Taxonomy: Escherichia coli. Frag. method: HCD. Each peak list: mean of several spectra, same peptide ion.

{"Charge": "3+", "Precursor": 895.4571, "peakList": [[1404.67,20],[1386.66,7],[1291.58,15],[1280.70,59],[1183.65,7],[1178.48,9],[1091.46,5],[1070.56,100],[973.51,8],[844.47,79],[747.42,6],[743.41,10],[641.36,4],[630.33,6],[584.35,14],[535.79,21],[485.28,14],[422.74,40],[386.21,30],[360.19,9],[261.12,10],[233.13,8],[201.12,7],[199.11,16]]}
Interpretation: STENTEKWDSLLPLPEPYVVPGGR
Confidence: 99%
Next best: none found
PTMs: none; Monoisotopic mass: 2683.3493 Da; Explained intensity: 91%; Bond coverage: 11 of 23; Organism: Escherichia coli; Residues the ladder does not order: S1-D9, S10-L11, P21-R24
Matched peaks: int. SL 201.12 | int. PY-CO 233.13 | int. PY 261.12 | int. PYV 360.19 | y4 386.21 | y8 2+ 422.74 | y5 485.28 | y10 2+ 535.79 | y6 584.35 | y7 747.42 | y8 844.47 | y9 973.51 | y10 1070.56 | b9 1091.46 | y11 1183.65 | y12 1280.70 | b11 1291.58 | b12-H2O 1386.66 | b12 1404.67